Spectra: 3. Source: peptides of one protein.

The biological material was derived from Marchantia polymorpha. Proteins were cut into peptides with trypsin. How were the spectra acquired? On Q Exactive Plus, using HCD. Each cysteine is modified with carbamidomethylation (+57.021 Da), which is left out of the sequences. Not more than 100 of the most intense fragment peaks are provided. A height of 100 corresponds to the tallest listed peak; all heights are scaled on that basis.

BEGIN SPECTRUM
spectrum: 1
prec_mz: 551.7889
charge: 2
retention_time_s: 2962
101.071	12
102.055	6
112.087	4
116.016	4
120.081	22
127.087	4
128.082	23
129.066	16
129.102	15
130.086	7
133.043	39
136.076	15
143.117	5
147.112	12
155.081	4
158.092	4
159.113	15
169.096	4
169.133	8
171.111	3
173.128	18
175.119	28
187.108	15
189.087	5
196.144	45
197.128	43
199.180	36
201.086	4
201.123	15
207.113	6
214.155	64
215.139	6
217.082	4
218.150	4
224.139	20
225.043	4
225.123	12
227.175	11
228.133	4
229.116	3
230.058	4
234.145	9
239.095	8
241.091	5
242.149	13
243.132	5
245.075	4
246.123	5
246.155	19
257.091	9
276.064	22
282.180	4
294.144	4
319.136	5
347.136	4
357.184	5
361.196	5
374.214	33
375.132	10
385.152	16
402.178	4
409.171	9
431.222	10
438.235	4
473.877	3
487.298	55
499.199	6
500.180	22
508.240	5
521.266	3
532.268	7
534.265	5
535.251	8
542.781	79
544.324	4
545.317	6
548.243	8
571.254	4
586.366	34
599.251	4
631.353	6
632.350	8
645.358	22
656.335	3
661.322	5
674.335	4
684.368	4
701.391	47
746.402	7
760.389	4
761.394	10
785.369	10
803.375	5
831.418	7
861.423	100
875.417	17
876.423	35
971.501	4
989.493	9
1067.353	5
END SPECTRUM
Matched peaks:
- 175.119: y(1) +R
- 246.155: y(2) +A
- 374.214: y(3) +Q
- 487.298: y(4) +I
- 586.366: y(5) +V
- 701.391: y(6) +D
- 861.423: y(7) +C
- 242.149: b(2) +QI
- 402.178: b(3) +C
- 158.092: y(1)-NH3
- 357.184: y(3)-NH3
- 684.368: y(6)-NH3
- 224.139: b(2)-H2O
- 225.123: b(2)-NH3
- 385.152: b(3)-NH3
- 499.199: b(4)-H2O
- 500.180: b(4)-NH3
- 599.251: b(5)-NH3
- 101.071: a(1)
- 214.155: a(2)
- 542.781: precursor-H2O++
- 276.064: int(CD)
- 375.132: int(CDV)
- 112.087: imm(R-NH3)
- 133.043: imm(C(cam))
Sequence: QICDVIQAR
How sure: very strong

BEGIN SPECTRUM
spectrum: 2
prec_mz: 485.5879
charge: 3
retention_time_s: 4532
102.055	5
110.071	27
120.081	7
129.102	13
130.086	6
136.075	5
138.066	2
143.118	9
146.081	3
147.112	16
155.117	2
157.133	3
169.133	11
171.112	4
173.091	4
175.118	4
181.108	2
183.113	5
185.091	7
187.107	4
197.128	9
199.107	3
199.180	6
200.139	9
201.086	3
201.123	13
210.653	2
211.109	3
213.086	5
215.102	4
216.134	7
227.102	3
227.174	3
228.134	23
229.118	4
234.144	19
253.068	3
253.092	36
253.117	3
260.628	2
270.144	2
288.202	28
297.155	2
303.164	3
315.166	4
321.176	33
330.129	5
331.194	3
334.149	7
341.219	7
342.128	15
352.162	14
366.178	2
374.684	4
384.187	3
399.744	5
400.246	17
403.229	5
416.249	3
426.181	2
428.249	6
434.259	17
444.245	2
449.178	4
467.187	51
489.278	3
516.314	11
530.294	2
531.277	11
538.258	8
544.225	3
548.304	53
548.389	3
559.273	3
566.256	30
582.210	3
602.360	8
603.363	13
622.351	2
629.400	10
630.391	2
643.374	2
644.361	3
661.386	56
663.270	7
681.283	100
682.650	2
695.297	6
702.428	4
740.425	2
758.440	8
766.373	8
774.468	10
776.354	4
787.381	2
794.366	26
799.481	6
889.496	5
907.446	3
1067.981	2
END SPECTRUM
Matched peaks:
- 147.112: y(1) +K
- 234.144: y(2) +S
- 321.176: y(3) +S
- 434.259: y(4) +L
- 548.304: y(5) +N
- 661.386: y(6) +L
- 331.194: y(6)++
- 774.468: y(7) +I
- 889.496: y(8) +D
- 253.092: b(2) +HD
- 352.162: b(3) +V
- 467.187: b(4) +D
- 566.256: b(5) +V
- 681.283: b(6) +D
- 794.366: b(7) +I
- 907.446: b(8) +L
- 129.102: y(1)-H2O
- 130.086: y(1)-NH3
- 216.134: y(2)-H2O
- 303.164: y(3)-H2O
- 416.249: y(4)-H2O
- 530.294: y(5)-H2O
- 531.277: y(5)-NH3
- 643.374: y(6)-H2O
- 644.361: y(6)-NH3
- 334.149: b(3)-H2O
- 449.178: b(4)-H2O
- 663.270: b(6)-H2O
- 776.354: b(7)-H2O
- 559.273: b(10)-NH3++
- 538.258: a(5)
- 766.373: a(7)
- 183.113: int(LS-H2O)
- 187.107: int(DV-CO)
- 199.180: int(IL-CO)
- 200.139: int(LN-CO)
- 201.123: int(LS)
- 215.102: int(DV)
- 227.174: int(IL)
- 228.134: int(LN)
- 229.118: int(DI)
- 297.155: int(NLS-H2O)
- 315.166: int(NLS)
- 330.129: int(DVD)
- 341.219: int(ILN)
- 428.249: int(LNLS)
- 110.071: imm(H)
Sequence: HDVDVDILNLSSK
How sure: very strong

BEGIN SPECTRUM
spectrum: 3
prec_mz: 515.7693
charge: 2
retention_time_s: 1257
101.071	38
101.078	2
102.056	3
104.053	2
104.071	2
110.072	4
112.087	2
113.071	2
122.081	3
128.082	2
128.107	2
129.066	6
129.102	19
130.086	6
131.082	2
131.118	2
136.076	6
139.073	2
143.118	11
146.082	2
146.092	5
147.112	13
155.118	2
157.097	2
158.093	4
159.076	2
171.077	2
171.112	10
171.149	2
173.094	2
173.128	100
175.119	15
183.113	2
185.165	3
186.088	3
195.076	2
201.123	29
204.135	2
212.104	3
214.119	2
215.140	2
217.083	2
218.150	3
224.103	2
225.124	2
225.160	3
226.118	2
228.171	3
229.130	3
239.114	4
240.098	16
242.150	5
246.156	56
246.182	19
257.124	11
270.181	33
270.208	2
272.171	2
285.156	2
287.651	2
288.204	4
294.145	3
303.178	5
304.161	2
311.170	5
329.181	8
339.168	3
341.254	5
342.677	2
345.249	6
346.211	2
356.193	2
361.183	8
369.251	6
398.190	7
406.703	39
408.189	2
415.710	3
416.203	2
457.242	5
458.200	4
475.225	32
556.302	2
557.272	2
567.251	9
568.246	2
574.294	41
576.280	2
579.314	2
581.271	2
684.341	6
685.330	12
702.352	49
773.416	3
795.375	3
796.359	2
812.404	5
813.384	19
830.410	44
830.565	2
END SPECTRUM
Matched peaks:
- 175.119: y(1) +R
- 246.156: y(2) +A
- 361.183: y(3) +D
- 475.225: y(4) +N
- 574.294: y(5) +V
- 287.651: y(5)++
- 702.352: y(6) +Q
- 830.410: y(7) +Q
- 415.710: y(7)++
- 201.123: b(2) +SL
- 329.181: b(3) +Q
- 457.242: b(4) +Q
- 158.093: y(1)-NH3
- 229.130: y(2)-NH3
- 458.200: y(4)-NH3
- 557.272: y(5)-NH3
- 684.341: y(6)-H2O
- 685.330: y(6)-NH3
- 342.677: y(6)-H2O++
- 812.404: y(7)-H2O
- 813.384: y(7)-NH3
- 406.703: y(7)-H2O++
- 183.113: b(2)-H2O
- 311.170: b(3)-H2O
- 173.128: a(2)
- 214.119: int(VN)
- 242.150: int(LQ)
- 257.124: int(QQ)
- 356.193: int(QQV)
- 101.071: imm(Q)
- 112.087: imm(R-NH3)
Sequence: SLQQVNDAR
How sure: very strong

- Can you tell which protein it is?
  Probable ATP-dependent 6-phosphofructokinase (AXG93_2528s1340, A0A176WNN5).

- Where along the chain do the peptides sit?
  SLQQVNDAR (166-174), QICDVIQAR (305-313), HDVDVDILNLSSK (349-361).

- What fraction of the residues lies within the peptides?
  The protein has 620 residues and they cover 31 of them (5%).